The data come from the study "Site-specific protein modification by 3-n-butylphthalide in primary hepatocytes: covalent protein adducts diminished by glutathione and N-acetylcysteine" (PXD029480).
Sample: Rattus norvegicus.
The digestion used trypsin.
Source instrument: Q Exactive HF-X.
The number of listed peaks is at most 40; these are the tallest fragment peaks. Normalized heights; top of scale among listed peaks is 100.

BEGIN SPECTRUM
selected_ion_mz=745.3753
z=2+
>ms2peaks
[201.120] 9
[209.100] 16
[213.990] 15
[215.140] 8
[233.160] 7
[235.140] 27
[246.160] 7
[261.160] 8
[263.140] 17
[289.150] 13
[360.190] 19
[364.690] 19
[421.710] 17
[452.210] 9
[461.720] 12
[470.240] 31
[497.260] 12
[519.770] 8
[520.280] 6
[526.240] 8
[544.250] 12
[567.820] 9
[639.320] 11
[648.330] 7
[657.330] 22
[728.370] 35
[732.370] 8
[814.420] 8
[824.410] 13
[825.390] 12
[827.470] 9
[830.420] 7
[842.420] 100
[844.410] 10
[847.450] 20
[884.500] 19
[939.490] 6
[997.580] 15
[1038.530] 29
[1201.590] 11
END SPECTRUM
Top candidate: HATFSIANPVYVGN, 99%
Calculated mass: 1488.7361 Da
Matched intensity: 68%
Cleavages seen: 8 of 13
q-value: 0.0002
Precursor neutral mass: 1488.736 Da
Termini: one end was not made by the enzyme
Interpreted peaks:
- b2, 209.100
- internal VY, 263.140
- y3, 289.150
- internal PVY, 360.190
- b7 2+, 364.690
- b8 2+, 421.710
- y4, 452.210
- b9-NH3 2+, 461.720
- b9 2+, 470.240
- b10 2+, 519.770
- b5-H2O, 526.240
- b5, 544.250
- b6-H2O, 639.320
- y6, 648.330
- b6, 657.330
- b7, 728.370
- a8, 814.420
- b8-H2O, 824.410
- b8-NH3, 825.390
- b8, 842.420
- b10, 1038.530
- b11, 1201.590